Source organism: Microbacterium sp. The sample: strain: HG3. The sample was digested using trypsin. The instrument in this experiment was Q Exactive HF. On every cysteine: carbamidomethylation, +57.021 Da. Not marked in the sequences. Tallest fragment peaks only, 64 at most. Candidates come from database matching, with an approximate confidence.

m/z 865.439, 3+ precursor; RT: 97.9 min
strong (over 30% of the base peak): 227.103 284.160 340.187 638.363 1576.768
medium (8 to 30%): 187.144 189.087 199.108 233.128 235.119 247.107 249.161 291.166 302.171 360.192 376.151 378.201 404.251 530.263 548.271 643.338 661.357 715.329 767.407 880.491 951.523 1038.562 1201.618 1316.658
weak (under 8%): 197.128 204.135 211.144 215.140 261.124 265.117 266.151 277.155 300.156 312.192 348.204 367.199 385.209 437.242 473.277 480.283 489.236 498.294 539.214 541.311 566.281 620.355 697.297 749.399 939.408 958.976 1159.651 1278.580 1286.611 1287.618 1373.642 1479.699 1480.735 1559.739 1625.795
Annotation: 204.135: y2 +GK; 291.166: y3 +S; 404.251: y4 +I; 541.311: y5 +H; 638.363: y6 +P; 767.407: y7 +E; 880.491: y8 +L; 951.523: y9 +A; 1038.562: y10 +S; 1201.618: y11 +Y; 1316.658: y12 +D; 1479.699: y13 +Y; 1576.768: y14 +P; 189.087: b2 +ST; 302.171: b3 +L; 566.281: b5 +YT; 620.355: y6-H2O; 749.399: y7-H2O; 1559.739: y14-NH3; 284.160: b3-H2O; 548.271: b5-H2O; 661.357: b6-H2O; 1625.795: b14-H2O; 187.144: internal-TL-CO; 197.128: internal-TL-H2O; 199.108: internal-PE-CO; 211.144: internal-LP; 215.140: internal-TL; 227.103: internal-PE; 233.128: internal-PY-CO; 235.119: internal-PH; 247.107: internal-YT-H2O; 249.161: internal-LY-CO; 261.124: internal-PY; 265.117: internal-YT; 277.155: internal-LY; 312.192: internal-TLP; 340.187: internal-LPE; 348.204: internal-PHI; 360.192: internal-TLY-H2O; 376.151: internal-PYD; 378.201: internal-TLY; 437.242: internal-PELP; 489.236: internal-LPYD; 539.214: internal-PYDY; 715.329: internal-PELPYD
Proposed sequence: STLYTLPELPYDYSALEPHISGK (near certain)
Mods: none
Chemical formula: C120H180N26O38
Share of listed intensity explained: 88%
Bonds covered: 16 of 22